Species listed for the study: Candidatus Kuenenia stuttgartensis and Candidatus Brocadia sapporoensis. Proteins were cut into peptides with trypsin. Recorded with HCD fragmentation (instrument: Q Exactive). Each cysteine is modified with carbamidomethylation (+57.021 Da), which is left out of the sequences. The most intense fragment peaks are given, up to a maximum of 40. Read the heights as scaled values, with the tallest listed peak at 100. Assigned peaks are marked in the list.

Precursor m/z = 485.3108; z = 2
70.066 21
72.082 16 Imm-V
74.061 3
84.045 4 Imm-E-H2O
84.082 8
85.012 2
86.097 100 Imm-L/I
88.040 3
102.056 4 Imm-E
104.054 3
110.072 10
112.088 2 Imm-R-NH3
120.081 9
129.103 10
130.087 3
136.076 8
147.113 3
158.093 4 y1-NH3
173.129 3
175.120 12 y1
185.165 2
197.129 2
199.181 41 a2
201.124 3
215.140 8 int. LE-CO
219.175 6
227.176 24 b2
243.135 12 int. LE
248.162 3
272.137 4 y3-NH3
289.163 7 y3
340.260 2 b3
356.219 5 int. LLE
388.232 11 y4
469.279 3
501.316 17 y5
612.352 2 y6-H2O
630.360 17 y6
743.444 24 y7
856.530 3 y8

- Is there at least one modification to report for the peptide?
  No, there is none to report.

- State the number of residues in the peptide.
  The peptide is 9 residues long.

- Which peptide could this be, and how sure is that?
    LLLEIVGGR, probability 0.99

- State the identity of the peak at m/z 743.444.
  m/z 743.444: y7, the last 7 residues (LEIVGGR), charge 1+.

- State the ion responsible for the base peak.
  Ion: Imm-L/I. m/z: 86.097. Corresponds to the immonium ion of leucine or isoleucine.